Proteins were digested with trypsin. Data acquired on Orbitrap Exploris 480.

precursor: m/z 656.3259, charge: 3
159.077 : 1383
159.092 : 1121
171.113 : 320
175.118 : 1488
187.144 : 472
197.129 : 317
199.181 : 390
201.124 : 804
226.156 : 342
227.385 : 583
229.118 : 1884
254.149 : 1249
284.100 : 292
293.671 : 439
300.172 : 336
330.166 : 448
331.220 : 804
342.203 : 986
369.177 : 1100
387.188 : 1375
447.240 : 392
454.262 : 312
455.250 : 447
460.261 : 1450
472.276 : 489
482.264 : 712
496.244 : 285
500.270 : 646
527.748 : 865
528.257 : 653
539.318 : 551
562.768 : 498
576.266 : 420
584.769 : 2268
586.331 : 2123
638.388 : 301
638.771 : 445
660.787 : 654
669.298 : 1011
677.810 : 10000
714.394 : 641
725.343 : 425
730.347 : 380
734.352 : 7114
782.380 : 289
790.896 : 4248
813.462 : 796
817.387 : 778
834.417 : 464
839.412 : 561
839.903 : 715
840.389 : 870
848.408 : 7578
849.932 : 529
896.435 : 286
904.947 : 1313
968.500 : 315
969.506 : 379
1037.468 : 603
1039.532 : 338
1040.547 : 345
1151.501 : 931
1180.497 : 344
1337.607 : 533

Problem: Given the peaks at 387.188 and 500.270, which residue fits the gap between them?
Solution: The match is leucine or isoleucine (L/I): gap 113.082, residue mass 113.084.

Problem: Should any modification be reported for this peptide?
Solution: No, there is none to report.

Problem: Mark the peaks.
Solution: {"y1": 175.118, "y2": 331.220, "y3": 460.261, "y9^2": 527.748, "y10^2": 584.769, "y11^2": 677.810, "y12^2": 734.352, "y13^2": 790.896, "y14^2": 848.408, "y15^2": 904.947, "b2": 159.077, "b4": 387.188, "b5": 500.270, "y6-NH3": 730.347, "y7-NH3": 817.387, "y9-NH3": 1037.468, "y10-NH3": 1151.501, "y11-NH3^2": 669.298, "y12-H2O^2": 725.343, "y13-NH3^2": 782.380, "y14-H2O^2": 839.412, "y14-NH3^2": 839.903, "b3-H2O": 254.149, "b4-H2O": 369.177, "b5-H2O": 482.264, "a5": 472.276, "ID-CO internal": 201.124, "ID internal": 229.118, "IW internal": 300.172, "TID internal": 330.166, "IDL internal": 342.203, "immonium W": 159.092}

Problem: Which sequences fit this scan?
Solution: GTIDLIWNGYSATDERR
Match confidence: very strong

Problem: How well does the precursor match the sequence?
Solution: That is an error of +0.7 ppm, since the calculated m/z is 656.3254.